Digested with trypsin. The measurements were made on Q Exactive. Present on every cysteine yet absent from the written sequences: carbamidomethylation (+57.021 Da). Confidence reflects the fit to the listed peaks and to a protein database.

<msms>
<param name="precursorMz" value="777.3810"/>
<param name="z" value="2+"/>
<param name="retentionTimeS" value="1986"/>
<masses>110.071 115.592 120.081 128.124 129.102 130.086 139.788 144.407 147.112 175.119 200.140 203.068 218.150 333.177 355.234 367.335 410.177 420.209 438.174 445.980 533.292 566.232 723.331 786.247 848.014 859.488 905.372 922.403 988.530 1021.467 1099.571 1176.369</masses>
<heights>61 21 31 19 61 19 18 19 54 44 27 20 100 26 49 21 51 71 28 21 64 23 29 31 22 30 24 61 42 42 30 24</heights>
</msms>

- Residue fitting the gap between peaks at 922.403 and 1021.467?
  A difference of 99.064 is observed; it matches valine (V), residue mass 99.068.

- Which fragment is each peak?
  110.071 (imm H), 129.102 (y1-H2O), 130.086 (y1-NH3), 147.112 (y1), 200.140 (y2-H2O), 218.150 (y2), 333.177 (y3), 410.177 (a4), 420.209 (y4), 438.174 (b4), 533.292 (y5), 566.232 (b5), 859.488 (y8), 905.372 (b8-NH3), 922.403 (b8), 988.530 (y9), 1021.467 (b9), 1099.571 (y10-NH3)

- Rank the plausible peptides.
  ADNHQENLVLSDAK [99%]

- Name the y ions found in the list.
  y1, y2, y3, y4, y5, y8 and y9.

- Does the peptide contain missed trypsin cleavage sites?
  None.

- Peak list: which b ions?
  b4, b5, b8 and b9.

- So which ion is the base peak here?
  m/z 218.150 represents y2, namely the last 2 residues (AK), charge 1+.